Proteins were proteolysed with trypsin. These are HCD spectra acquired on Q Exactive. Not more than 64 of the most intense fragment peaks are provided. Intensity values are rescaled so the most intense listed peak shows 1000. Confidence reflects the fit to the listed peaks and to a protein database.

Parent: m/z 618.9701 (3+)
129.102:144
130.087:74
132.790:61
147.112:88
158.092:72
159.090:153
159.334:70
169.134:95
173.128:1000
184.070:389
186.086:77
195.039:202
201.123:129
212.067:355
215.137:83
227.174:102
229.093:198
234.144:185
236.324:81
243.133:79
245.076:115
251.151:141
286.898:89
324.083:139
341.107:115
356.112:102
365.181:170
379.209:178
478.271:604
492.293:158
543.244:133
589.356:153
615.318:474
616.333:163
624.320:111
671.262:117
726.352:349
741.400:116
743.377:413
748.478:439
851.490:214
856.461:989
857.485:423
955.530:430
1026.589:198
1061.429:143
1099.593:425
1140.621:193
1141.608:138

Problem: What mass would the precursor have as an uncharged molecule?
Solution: In daltons, 1853.888, from (m/z − 1.00728) × 3.

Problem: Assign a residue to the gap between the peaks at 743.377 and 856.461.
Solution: Taking the difference yields 113.084, in agreement with leucine or isoleucine (L/I), residue mass 113.084.

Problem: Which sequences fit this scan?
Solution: NNEDELNAVIQHLMSK
Match probability: 0.99
Other possibilities: none

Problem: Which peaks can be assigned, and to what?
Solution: y1-H2O = 129.102, y1-NH3 = 130.087, y1 = 147.112, NA-CO internal = 158.092, NA internal = 186.086, b2-NH3 = 212.067, EL-CO internal = 215.137, b2 = 229.093, y2 = 234.144, EL internal = 243.133, ED internal = 245.076, HL internal = 251.151, b3-NH3 = 341.107, y3 = 365.181, IQH internal = 379.209, y4 = 478.271, IQHL internal = 492.293, y5 = 615.318, y6-NH3 = 726.352, y6 = 743.377, y7 = 856.461, y8 = 955.530, y9 = 1026.589, y10 = 1140.621

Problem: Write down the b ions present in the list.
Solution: b2.

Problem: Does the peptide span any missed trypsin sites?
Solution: There are none.

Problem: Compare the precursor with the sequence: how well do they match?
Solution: We calculate m/z 618.9720, so the error is -3.1 ppm.

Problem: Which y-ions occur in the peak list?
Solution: y1, y2, y3, y4, y5, y6, y7, y8, y9 and y10.